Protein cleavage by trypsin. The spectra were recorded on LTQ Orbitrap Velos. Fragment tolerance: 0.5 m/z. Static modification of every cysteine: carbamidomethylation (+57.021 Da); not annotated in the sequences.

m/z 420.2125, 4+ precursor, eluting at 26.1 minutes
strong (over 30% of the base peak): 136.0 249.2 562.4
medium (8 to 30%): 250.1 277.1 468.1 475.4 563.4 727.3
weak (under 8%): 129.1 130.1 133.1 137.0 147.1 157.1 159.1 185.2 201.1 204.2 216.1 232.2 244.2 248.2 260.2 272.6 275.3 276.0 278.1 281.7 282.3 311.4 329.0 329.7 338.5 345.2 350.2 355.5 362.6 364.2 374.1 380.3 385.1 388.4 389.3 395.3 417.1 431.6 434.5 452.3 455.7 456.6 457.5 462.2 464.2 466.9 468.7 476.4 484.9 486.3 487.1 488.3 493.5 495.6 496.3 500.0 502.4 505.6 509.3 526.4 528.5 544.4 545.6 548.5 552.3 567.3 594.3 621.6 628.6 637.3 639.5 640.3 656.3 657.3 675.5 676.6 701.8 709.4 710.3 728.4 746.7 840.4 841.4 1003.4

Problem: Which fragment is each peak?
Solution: {"147.1": "y1", "260.2": "y2", "475.4": "y4", "562.4": "y5", "281.7": "y5(2+)", "675.5": "y6", "468.1": "y12(3+)", "277.1": "b2", "466.9": "b7(2+)", "502.4": "b8(2+)", "129.1": "y1-H2O", "544.4": "y5-H2O", "486.3": "y9-H2O(2+)", "249.2": "a2", "136.0": "Y immonium", "476.4": "y4 iso1", "563.4": "y5 iso1", "676.6": "y6 iso1"}

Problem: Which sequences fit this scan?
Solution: YICDHQDALSSKLK
Confidence in the match: very high, 99%
Competing matches: none